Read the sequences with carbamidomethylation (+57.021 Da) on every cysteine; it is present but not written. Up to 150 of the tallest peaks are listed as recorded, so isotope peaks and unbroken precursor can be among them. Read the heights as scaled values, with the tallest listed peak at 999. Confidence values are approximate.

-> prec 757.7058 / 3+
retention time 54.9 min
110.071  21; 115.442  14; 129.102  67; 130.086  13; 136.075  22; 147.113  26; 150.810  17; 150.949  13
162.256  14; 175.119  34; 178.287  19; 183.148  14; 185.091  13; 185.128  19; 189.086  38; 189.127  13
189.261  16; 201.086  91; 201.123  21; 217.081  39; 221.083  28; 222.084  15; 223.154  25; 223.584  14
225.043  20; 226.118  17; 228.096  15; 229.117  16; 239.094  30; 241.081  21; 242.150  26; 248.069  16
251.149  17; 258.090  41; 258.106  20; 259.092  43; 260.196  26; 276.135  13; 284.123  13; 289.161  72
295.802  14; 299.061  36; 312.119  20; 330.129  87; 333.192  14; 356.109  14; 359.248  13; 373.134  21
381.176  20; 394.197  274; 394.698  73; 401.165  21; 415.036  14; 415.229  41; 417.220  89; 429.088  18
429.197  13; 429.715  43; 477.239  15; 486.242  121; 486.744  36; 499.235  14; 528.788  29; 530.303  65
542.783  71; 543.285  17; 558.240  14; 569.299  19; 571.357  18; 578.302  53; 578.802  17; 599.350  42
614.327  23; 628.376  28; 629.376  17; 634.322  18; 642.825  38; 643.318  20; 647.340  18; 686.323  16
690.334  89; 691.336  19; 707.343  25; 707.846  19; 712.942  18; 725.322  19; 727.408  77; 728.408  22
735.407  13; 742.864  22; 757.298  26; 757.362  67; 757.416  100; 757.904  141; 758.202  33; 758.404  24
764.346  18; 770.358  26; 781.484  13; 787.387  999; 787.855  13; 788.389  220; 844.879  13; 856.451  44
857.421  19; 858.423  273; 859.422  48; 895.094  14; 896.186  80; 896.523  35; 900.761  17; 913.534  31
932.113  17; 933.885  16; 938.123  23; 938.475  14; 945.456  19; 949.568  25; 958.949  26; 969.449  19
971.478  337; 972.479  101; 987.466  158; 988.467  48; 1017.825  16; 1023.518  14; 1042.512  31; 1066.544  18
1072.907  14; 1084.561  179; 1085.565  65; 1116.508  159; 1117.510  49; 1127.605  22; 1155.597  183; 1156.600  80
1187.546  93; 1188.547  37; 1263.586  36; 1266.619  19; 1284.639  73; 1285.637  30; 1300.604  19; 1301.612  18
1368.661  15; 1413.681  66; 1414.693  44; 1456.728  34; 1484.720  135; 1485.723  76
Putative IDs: {"IRESIQEDLAEEAPCLQGGR": "99%"}
Mods: only the fixed ones; Elemental formula: C93H155N29O35S; Theoretical neutral mass: 2270.0961 Da; Error: -0.2 ppm; Share of listed intensity explained: 75%; Backbone bonds with an ion: 14 of 19; Neutral mass: 2270.096 Da
Fragment ions: 175.119 y1, 185.128 internal LA, 189.086 internal ES-CO, 201.086 internal AE, 201.123 internal SI, 217.081 internal ES, 229.117 internal DL, 241.081 internal EE-H2O, 242.150 internal IQ, 258.090 internal PC, 258.106 internal QE, 259.092 internal EE, 289.161 y3, 312.119 internal AEE-H2O, 330.129 internal AEE, 373.134 internal QED, 394.197 y7++, 394.698 y7++ iso1, 401.165 internal AEEA, 417.220 y4, 429.197 internal EDLA, 429.715 y8++, 477.239 b8-H2O++, 486.242 b8++, 486.744 b8++ iso1, 499.235 internal PCLQ, 530.303 y5, 542.783 b9++, 543.285 b9++ iso1, 569.299 b10-H2O++, 571.357 a5, 578.302 b10++, 578.802 b10++ iso1, 599.350 b5, 642.825 b11++, 690.334 y6, 691.336 y6 iso1, 707.343 b12++, 707.846 b12++ iso1, 727.408 b6, 728.408 b6 iso1, 742.864 b13++, 764.346 y14-NH3++, 770.358 y7-NH3, 787.387 y7, 788.389 y7 iso1, 856.451 b7, 858.423 y8, 859.422 y8 iso1, 969.449 y9-H2O, 971.478 b8, 972.479 b8 iso1, 987.466 y9, 988.467 y9 iso1, 1066.544 b9-H2O, 1084.561 b9, 1085.565 b9 iso1, 1116.508 y10, 1117.510 y10 iso1, 1127.605 a10, 1155.597 b10, 1156.600 b10 iso1, 1187.546 y11, 1188.547 y11 iso1, 1266.619 b11-H2O, 1284.639 b11, 1285.637 b11 iso1, 1413.681 b12, 1414.693 b12 iso1, 1456.728 a13, 1484.720 b13, 1485.723 b13 iso1

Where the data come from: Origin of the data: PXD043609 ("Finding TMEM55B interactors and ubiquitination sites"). The sample derives from Homo sapiens. Experimental condition: strain: U2OS; material: cells; genotype: overexpression of TMEM55B-GFP; extract: GFP immunoprecipitation, gel bands. Cleavage enzyme: trypsin. Spectra from Orbitrap Fusion Lumos, fragmentation method HCD.